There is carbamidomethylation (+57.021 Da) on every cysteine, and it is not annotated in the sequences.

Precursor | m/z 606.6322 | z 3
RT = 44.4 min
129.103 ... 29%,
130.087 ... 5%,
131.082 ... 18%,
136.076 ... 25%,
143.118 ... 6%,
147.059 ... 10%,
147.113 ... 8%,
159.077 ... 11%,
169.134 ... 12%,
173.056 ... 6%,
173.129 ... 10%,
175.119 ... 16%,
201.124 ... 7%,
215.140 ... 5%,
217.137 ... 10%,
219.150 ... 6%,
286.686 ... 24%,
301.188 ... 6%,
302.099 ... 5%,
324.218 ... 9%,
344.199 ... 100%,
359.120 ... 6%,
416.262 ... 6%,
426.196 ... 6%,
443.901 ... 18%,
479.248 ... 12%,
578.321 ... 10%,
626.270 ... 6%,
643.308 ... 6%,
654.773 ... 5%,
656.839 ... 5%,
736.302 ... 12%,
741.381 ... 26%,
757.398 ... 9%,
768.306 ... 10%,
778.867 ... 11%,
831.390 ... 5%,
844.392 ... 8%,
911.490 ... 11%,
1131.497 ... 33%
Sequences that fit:
#1 LMEDLREEDDRLAGR (good, 90%)
Mass error: +0.6 ppm; Intensity explained: 40%; Bonds covered: 4 of 14; Protein match: Heat shock protein 40 (Hsp, D8LIJ8); Position in protein: 416-430; Species: Ectocarpus siliculosus; Residues the ladder does not order: L1-D9, L12-G14
Ion assignments:
175.119: y1+
217.137: a2+
286.686: y5++
344.199: y6++
416.262: y4+
656.839: y11-NH3++
778.867: y13-NH3++
844.392: y14-NH3++
1131.497: b9+

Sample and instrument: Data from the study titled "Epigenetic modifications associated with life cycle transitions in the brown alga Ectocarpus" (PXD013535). organism=Ectocarpus siliculosus. Conditions of this sample: strain: Ec32; material: histones from isolated nuclei; extract: acid-extracted histones, SDS-PAGE gel band, protease digest. Digestion enzyme: trypsin. Instrument: Q Exactive HF-X; fragmentation: HCD.